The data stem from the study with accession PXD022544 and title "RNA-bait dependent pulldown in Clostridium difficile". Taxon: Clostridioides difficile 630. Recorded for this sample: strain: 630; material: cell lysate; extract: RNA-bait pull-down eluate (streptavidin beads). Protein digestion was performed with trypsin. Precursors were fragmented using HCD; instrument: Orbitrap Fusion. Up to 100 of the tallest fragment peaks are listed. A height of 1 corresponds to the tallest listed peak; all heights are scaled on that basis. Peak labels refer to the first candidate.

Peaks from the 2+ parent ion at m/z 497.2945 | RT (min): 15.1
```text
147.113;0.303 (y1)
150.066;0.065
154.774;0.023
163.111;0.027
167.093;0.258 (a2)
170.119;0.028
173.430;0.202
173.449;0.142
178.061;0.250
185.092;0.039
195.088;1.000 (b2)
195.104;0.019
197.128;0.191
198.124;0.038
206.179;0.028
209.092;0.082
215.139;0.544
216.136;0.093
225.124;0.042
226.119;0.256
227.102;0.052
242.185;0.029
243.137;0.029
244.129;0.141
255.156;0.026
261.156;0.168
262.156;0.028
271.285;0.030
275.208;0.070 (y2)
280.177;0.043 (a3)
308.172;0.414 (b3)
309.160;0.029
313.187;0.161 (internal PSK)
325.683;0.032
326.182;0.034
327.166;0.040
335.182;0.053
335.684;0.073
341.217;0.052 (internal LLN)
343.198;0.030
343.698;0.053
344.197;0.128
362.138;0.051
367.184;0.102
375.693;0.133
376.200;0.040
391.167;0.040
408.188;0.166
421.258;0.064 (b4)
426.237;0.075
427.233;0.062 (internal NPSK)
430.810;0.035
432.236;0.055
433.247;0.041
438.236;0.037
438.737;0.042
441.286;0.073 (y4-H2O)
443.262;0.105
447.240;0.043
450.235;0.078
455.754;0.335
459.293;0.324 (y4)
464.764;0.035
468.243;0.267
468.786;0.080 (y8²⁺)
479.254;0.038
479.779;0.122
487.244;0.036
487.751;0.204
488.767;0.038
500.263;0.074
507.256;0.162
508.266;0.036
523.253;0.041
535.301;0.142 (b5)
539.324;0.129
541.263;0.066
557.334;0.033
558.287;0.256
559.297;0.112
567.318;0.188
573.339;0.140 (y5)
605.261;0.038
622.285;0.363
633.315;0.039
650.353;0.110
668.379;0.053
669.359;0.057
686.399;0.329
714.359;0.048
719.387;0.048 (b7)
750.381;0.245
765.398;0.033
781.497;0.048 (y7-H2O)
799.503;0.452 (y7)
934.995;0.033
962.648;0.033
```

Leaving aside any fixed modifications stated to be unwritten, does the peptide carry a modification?
None.

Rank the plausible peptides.
  GHLLNPSKK (prob. 99%)

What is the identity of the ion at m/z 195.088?
That peak, m/z 195.088, is b2: the first 2 residues (GH), charge 1+.